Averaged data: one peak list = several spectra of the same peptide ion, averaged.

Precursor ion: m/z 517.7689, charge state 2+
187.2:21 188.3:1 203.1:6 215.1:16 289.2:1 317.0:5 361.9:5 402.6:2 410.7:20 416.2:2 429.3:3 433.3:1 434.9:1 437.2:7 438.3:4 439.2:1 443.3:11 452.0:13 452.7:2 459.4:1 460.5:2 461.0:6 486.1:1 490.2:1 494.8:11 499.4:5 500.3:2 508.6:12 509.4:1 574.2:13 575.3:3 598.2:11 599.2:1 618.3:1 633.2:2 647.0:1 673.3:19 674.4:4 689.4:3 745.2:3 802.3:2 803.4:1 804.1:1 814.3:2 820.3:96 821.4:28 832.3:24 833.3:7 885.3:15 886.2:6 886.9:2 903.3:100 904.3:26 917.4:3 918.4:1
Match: DVFVHFSAI (prob. 99%)
Modified residues: none | Molecular formula: C50H71N11O13 | Calculated mass: 1033.5233 Da | Explained intensity: 81% | Stretches of unproven order: D1-V2
Ions assigned: {"203.1": "y2", "215.1": "b2", "410.7": "y7++", "437.2": "y4", "443.3": "b8-H2O++ or b4-H2O", "461.0": "b4", "508.6": "parent-H2O++", "574.2": "y5", "575.3": "y5 isotope", "598.2": "b5", "599.2": "b5 isotope", "673.3": "y6", "674.4": "y6 isotope", "745.2": "b6", "814.3": "b7-H2O", "820.3": "y7", "821.4": "y7 isotope", "832.3": "b7", "833.3": "b7 isotope", "885.3": "b8-H2O", "886.2": "b8-H2O isotope", "903.3": "b8", "904.3": "b8 isotope"}

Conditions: The sample derives from Escherichia coli. The method of fragmentation was CID. Fragment masses are of low resolution, good to about 0.5 m/z.